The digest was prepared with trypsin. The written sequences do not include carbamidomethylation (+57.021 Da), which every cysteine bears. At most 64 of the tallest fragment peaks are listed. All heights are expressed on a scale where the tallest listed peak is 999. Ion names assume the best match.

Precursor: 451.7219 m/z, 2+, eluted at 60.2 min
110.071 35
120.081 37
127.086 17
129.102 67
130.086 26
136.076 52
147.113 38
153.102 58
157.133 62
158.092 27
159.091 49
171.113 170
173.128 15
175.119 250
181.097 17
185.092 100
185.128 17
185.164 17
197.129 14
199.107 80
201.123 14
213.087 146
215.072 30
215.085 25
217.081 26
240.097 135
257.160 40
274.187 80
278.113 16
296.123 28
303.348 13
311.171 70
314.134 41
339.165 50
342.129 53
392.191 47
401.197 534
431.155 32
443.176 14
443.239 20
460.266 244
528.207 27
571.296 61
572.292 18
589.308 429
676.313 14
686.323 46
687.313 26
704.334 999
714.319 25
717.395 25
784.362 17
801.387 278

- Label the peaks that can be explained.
  - y1 +R, 175.12
- y2 +V, 274.19
- y3 +W, 460.27
- y4 +E, 589.31
- y5 +D, 704.33
- y6 +P, 801.39
- y6^2, 401.20
- b2 +TP, 199.11
- b3 +D, 314.13
- b4 +E, 443.18
- y1-17, 158.09
- y2-17, 257.16
- y3-17, 443.24
- y4-18, 571.30
- y5-18, 686.32
- y5-17, 687.31
- y6-17, 784.36
- y6-18^2, 392.19
- b2-18, 181.10
- b3-18, 296.12
- a2, 171.11
- int(PD-28), 185.09
- int(PD), 213.09
- int(PDE), 342.13
- int(DEW), 431.16
- int(PDEW), 528.21
- W immonium, 159.09

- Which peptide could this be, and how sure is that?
  TPDEWVR
Reliability: secure
Close rivals: none close

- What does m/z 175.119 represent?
  At m/z 175.119: y1, corresponding to the last residue (R), charge 1+.

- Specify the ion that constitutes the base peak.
  m/z 704.334 = y5; the last 5 residues (DEWVR), charge 1+.